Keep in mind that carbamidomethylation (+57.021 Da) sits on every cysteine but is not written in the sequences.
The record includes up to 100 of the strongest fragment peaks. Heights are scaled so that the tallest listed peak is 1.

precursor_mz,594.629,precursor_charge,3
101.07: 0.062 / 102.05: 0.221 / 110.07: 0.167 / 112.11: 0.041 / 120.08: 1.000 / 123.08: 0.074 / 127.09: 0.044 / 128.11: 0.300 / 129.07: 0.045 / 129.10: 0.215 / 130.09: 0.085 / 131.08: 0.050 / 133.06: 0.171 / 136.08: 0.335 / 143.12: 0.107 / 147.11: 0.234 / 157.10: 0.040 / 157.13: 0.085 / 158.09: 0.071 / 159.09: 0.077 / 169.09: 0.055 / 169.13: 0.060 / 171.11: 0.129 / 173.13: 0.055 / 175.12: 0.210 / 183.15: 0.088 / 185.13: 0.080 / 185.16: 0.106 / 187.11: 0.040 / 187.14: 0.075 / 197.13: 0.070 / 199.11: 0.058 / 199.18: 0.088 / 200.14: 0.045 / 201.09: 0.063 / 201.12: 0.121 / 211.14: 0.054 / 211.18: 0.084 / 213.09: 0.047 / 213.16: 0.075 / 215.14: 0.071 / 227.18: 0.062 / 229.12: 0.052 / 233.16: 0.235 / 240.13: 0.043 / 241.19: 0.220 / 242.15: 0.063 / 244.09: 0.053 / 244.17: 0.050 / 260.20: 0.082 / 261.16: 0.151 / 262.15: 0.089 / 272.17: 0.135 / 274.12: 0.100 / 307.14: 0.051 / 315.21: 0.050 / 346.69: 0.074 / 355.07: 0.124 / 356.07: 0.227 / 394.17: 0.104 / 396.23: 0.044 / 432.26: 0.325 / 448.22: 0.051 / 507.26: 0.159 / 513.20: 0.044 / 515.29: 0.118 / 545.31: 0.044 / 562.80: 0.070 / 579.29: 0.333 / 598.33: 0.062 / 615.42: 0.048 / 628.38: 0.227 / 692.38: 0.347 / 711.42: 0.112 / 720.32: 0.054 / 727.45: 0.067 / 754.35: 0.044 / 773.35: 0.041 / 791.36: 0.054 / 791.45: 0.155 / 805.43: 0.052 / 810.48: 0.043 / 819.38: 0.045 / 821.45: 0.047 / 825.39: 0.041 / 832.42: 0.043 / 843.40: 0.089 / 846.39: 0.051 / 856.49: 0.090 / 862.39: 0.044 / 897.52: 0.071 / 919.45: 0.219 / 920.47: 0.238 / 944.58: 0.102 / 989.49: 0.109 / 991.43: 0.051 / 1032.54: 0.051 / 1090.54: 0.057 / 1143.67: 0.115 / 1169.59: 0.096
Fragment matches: 175.12 [y(1) +R]; 262.15 [y(2) +S]; 432.26 [y(4) +GI]; 579.29 [y(5) +M[Oxidation]]; 692.38 [y(6) +L]; 346.69 [y(6)(2+)]; 791.45 [y(7) +V]; 396.23 [y(7)(2+)]; 261.16 [b(2) +FL]; 720.32 [b(6)]; 791.36 [b(7) +A]; 862.39 [b(8) +A]; 158.09 [y(1)-17]; 515.29 [y(5)-64]; 628.38 [y(6)-64]; 727.45 [y(7)-64]; 856.49 [y(8)-64]; 773.35 [b(7)-18]; 233.16 [a(2)]; 102.05 [immonium E]; 120.08 [immonium F]
Proposed peptide: FLESENAAEVLM[Oxidation]GISR
Reliability: confident
Modifications: oxidation on M12
Formula: C76H124N20O27S
Bonds covered: 10 of 15
Residues the ladder does not order: F1-L2, E3-N6, G13-I14

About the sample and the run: In terms of species, the sample is from Nicotiana benthamiana. Recorded for this sample: material: leaf nuclear fractions and isolated Cajal bodies; extract: fluorescence-activated sorted nuclei and particles, crosslink reversed; method: label-free, Orbitrap Exploris 480, top20 HCD; pooled peak list. The enzyme used for digestion was trypsin. Where isotope peaks gave a fragment's charge, it was converted to its singly charged m/z.